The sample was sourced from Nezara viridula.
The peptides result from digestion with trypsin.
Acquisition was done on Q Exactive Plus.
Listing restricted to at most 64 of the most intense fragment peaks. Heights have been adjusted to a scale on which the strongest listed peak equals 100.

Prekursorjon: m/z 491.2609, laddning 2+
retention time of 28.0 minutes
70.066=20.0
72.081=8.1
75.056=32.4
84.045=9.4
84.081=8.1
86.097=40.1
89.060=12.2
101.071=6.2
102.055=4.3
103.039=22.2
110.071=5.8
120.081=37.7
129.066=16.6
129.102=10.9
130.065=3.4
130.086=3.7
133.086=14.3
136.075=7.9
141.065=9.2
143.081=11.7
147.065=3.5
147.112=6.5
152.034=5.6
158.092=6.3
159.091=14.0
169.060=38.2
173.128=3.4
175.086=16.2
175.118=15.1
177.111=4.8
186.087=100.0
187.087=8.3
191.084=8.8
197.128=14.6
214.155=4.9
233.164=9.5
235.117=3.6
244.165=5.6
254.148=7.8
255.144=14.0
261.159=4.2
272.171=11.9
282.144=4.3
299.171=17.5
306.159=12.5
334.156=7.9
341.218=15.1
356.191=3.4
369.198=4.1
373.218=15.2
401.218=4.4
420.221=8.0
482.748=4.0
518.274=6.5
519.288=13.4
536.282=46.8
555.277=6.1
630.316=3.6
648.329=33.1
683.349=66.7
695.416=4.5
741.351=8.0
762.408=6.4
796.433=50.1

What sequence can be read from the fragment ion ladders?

With m/z 491.2609 and charge 2+, the precursor has a neutral mass of 980.507 Da.

y ions read from the C-terminal end; the starting point is water plus a proton (19.018):
y1 175.118: +156.100 = R
y2 272.171: +97.053 = P
y3 373.218: +101.047 = T
y4 536.282: +163.064 = Y
y5 683.349: +147.067 = F
y6 796.433: +113.084 = L/I
MH+ exceeds the last y ion by 185.08, corresponding to possibly A + N, or G + Q

For the b series, read from the N-terminus and start from a proton (1.007):
b2 186.087: +185.080 = possibly A + N, or G + Q
b3 299.171: +113.084 = L/I

So far the sequence reads [185.080 Da]LFYTPR, with masses in place of the unread parts. Mass does not tell L from I, so L stands for either.

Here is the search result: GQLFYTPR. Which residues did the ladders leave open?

Gap 185.080 -> GQ (185.080)
The peptide's calculated mass is 980.508 Da.

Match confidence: 99%
Annotated peaks:
| m/z | ion |
|---|---|
| 70.066 | imm(P) |
| 84.045 | imm(Q-17) |
| 86.097 | imm(L/I) |
| 101.071 | imm(Q) |
| 120.081 | imm(F) |
| 136.075 | imm(Y) |
| 158.092 | a2 |
| 169.060 | b2-17 |
| 175.118 | y1 |
| 186.087 | b2 |
| 233.164 | int LF-28 |
| 255.144 | y2-17 |
| 261.159 | int LF |
| 272.171 | y2 |
| 282.144 | b3-17 |
| 299.171 | b3 |
| 356.191 | y3-17 |
| 373.218 | y3 |
| 482.748 | prec-17^2+ |
| 518.274 | y4-18 |
| 536.282 | y4 |
| 683.349 | y5 |
| 796.433 | y6 |